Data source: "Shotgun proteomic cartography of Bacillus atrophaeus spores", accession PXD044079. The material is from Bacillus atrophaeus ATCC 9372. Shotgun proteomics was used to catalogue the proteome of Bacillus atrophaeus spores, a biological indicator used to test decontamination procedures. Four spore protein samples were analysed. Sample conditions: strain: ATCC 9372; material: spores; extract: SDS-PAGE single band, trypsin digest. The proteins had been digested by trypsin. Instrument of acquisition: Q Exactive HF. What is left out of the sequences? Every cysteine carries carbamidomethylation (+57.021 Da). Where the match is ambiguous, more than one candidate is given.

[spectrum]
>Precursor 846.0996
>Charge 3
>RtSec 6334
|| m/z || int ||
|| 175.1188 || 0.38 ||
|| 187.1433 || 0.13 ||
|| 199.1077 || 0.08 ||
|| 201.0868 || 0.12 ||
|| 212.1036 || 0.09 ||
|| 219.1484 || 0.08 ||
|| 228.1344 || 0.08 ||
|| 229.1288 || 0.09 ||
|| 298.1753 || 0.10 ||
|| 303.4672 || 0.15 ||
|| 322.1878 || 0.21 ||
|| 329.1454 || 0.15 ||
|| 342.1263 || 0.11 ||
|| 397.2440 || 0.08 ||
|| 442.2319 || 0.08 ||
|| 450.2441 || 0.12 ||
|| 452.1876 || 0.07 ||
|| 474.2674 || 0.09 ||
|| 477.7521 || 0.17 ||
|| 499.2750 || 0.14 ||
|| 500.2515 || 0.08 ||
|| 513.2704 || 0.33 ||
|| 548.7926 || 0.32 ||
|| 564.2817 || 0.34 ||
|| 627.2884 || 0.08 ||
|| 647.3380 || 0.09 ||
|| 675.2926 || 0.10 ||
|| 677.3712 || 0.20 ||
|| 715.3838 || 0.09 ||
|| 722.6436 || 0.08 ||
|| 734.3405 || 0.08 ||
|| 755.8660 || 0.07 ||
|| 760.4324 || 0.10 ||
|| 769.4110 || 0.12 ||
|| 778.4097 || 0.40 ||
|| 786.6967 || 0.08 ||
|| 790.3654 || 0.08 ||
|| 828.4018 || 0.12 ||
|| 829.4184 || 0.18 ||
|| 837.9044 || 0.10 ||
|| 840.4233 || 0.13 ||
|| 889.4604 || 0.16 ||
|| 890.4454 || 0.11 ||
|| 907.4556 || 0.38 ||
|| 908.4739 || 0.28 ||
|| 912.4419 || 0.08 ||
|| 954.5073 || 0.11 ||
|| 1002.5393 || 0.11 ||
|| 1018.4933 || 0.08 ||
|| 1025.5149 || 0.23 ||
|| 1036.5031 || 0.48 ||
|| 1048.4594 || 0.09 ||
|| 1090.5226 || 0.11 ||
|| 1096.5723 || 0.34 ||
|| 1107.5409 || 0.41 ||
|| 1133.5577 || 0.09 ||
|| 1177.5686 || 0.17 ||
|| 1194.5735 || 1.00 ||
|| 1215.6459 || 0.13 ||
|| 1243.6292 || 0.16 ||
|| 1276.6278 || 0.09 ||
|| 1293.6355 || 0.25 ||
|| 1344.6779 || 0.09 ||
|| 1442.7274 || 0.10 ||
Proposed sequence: AEQLKQAAGGAAFVSAEETLNQFR - 0.99
Mods: none | Formula: C110H174N32O37 | Error: +2.1 ppm | Backbone bonds with an ion: 18 of 23 | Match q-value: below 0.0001 | Protein match: Xaa-Pro dipeptidase (BATR1942_04690, A0ABM5LVU1) | Protein positions: 112-135 | Neutral mass: 2535.277 Da
Ion assignments: y1 175.1188; y2 322.1878; y3 450.2441; y4 564.2817; y5 677.3712; y6 778.4097; y7 907.4556; y8 1036.5031; y9 1107.5409; y10 1194.5735; y11 1293.6355; y11++ 647.3380; b2 201.0868; b3 329.1454; b4 442.2319; b7 769.4110; b10 954.5073; b10++ 477.7521; b11++ 513.2704; b12 1096.5723; b12++ 548.7926; b13 1243.6292; b15++ 715.3838; y7-H2O 889.4604; y7-NH3 890.4454; y8-H2O 1018.4933; y9-NH3 1090.5226; y10-NH3 1177.5686; y11-NH3 1276.6278; a13 1215.6459; prec-NH3+++ 840.4233; internal-LN 228.1344